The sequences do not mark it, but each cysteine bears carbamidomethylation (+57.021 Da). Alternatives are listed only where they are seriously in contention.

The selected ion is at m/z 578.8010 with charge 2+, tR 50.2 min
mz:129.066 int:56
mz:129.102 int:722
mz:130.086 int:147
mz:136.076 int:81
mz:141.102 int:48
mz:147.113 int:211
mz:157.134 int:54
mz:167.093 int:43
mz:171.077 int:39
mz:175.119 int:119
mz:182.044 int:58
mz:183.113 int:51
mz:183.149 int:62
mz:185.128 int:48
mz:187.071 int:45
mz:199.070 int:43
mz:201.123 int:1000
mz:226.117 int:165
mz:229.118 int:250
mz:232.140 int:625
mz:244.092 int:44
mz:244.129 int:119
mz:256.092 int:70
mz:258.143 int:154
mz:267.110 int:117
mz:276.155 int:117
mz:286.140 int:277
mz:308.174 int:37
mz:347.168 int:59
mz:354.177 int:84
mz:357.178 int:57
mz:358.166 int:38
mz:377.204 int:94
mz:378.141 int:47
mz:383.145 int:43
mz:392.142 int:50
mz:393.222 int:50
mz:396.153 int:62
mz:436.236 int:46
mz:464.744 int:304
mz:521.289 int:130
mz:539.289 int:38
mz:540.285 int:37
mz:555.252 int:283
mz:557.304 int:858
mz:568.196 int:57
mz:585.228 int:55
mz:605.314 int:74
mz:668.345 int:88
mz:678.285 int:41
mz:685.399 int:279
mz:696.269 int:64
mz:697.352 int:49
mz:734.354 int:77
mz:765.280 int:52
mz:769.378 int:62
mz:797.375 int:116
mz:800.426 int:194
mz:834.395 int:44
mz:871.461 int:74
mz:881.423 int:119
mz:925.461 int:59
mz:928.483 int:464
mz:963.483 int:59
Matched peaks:
m/z 129.07: int. GA
m/z 175.12: y(1)
m/z 187.07: int. AD
m/z 201.12: a(2)
m/z 229.12: b(2)
m/z 232.14: y(2)
m/z 244.09: int. GAD
m/z 244.13: int. DK
m/z 258.14: a(3)
m/z 286.14: b(3)
m/z 347.17: y(3)
m/z 357.18: b(4)
m/z 436.24: y(8)(2+)
m/z 464.74: y(9)(2+)
m/z 521.29: y(10)(2+)
m/z 539.29: y(5)-H2O
m/z 557.30: y(5)
m/z 685.40: y(6)
m/z 697.35: b(7)
m/z 800.43: y(7)
m/z 871.46: y(8)
m/z 925.46: b(9)
m/z 928.48: y(9)
Rank 1: DIGADKPLDGR - 99%
Molecular formula: C48H81N15O18 | Precursor error: -0.8 ppm | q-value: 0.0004

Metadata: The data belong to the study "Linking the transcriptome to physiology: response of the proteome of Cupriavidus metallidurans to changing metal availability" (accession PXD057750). The sample was taken from Cupriavidus metallidurans CH34. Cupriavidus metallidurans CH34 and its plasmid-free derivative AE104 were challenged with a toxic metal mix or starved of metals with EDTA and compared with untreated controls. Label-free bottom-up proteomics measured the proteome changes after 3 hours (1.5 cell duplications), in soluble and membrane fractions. Conditions of this sample: medium: Tris-buffered mineral salt medium with sodium gluconate. Cleaved with trypsin. Which instrument and fragmentation? Orbitrap Exploris 480 and HCD.